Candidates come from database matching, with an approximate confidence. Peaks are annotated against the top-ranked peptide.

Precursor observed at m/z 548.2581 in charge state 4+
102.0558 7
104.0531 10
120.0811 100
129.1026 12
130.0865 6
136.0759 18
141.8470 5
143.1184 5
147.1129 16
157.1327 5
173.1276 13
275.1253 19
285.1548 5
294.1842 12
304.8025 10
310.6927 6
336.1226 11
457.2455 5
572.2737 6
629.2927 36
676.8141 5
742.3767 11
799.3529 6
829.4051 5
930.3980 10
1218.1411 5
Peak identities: 147.11 y_1+, 294.18 y_2+, 457.25 y_3+, 572.27 y_4+, 629.29 y_5+, 742.38 y_6+, 829.41 y_7+, 275.13 b_2+, 799.35 b_6+, 930.40 b_7+, 129.10 y_1-H2O+, 130.09 y_1-NH3+, 285.15 internal LGN, 102.06 imm E, 104.05 imm M, 120.08 imm F, 136.08 imm Y
Leading candidate: HHTFFEMLGNFSIGDYFK 0.99
Monoisotopic mass: 2189.0040 Da
Backbone bonds with an ion: 10 of 17
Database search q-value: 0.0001
Species: Bacillus subtilis
Measured neutral mass: 2189.003 Da

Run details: Sample species: Bacillus subtilis subsp. subtilis str. 168. Conditions of this sample: strain: 168. Protein digestion was performed with trypsin. Note that the instrument was Q Exactive.